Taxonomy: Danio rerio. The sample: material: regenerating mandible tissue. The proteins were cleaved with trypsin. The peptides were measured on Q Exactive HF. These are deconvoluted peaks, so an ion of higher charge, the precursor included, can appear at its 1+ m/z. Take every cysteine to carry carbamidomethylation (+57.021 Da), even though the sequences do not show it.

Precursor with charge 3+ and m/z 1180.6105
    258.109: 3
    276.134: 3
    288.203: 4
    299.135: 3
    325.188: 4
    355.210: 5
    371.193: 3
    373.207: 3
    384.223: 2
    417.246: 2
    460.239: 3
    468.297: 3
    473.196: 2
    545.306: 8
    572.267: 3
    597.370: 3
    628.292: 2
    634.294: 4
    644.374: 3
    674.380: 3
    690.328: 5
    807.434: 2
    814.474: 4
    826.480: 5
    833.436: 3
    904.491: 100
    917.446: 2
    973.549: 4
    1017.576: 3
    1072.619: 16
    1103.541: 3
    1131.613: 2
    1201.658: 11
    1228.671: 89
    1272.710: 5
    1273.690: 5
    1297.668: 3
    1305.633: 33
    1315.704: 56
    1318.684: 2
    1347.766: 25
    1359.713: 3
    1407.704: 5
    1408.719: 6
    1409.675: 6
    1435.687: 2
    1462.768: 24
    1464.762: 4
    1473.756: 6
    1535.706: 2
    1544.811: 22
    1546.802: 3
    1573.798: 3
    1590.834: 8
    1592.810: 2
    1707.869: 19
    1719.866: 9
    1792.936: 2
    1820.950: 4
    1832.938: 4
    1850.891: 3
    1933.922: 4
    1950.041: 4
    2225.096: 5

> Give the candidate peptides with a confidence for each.
- IRDVLTQFVEASNAYLEQFSPNIPYVQELR	99%

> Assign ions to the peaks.
m/z 288.203: y2+
m/z 417.246: y3+
m/z 545.306: y4+
m/z 644.374: y5+
m/z 807.434: y6+
m/z 904.491: y7+
m/z 1017.576: y8+
m/z 1131.613: y9+
m/z 1228.671: y10+
m/z 1315.704: y11+
m/z 1462.768: y12+
m/z 1590.834: y13+
m/z 1719.866: y14+
m/z 1832.938: y15+
m/z 597.370: b5+
m/z 826.480: b7+
m/z 973.549: b8+
m/z 1072.619: b9+
m/z 1201.658: b10+
m/z 1272.710: b11+
m/z 1359.713: b12+
m/z 1473.756: b13+
m/z 1544.811: b14+
m/z 1707.869: b15+
m/z 1820.950: b16+
m/z 2225.096: b19+
m/z 1318.684: b23++
m/z 1573.798: y13-NH3+
m/z 258.109: int EQ
m/z 276.134: int QF
m/z 299.135: int SPN
m/z 325.188: int PNI
m/z 371.193: int LEQ

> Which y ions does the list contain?
y2, y3, y4, y5, y6, y7, y8, y9, y10, y11, y12, y13, y14 and y15.

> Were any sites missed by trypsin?
1, located after R2.